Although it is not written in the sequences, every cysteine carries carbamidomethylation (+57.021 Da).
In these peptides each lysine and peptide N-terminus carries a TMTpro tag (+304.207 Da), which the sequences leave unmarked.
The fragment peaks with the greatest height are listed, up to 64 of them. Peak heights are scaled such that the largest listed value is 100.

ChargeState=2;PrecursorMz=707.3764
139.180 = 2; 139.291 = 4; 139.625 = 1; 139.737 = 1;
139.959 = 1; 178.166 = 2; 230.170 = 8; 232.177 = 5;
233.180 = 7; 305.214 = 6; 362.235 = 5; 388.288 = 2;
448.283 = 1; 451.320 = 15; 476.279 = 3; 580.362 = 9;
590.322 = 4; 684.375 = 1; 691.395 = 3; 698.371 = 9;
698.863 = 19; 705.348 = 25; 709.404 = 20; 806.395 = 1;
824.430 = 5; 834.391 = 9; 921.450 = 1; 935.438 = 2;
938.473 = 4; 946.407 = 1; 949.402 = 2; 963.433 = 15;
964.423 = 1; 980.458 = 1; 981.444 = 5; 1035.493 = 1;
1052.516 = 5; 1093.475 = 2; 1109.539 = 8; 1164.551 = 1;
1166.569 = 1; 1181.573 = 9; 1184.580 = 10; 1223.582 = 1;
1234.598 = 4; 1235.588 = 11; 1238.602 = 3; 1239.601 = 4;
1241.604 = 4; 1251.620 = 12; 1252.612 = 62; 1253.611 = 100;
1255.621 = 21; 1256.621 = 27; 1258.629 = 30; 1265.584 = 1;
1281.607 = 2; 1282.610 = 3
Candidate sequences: {"GNNDEEK": "99%"}
PTMs: only the fixed ones; Elemental formula: C46[13C]14H98N12[15N]4O22; Precursor error: -0.7 ppm; Matched intensity: 31%; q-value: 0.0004; Source protein: Inositol 1,4,5-trisphosphate receptor 1 (Itpr1, A0A1D5RLA1); Protein positions: 76-82; Species: Mus musculus; Observed mass: 1412.738 Da; Residues the ladder does not order: none
Peak assignments:
intact tag 305.214
b1 362.235
a2 448.283
y1 451.320
b2 476.279
y2 580.362
b3 590.322
y3-H2O 691.395
prec-H2O^2+ 698.371
prec-NH3^2+ 698.863
b4 705.348
y3 709.404
a5 806.395
y4 824.430
b5 834.391
y5-NH3 921.450
a6 935.438
y5 938.473
b6-NH3 946.407
b6 963.433
y6-NH3 1035.493
y6 1052.516

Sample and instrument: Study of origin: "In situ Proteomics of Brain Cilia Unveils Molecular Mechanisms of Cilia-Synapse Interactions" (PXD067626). Taxonomy: Mus musculus. Sample details: extract: streptavidin-enriched biotinylated proteins; fraction: fraction 1. The protease here was trypsin. The fragmentation method was HCD.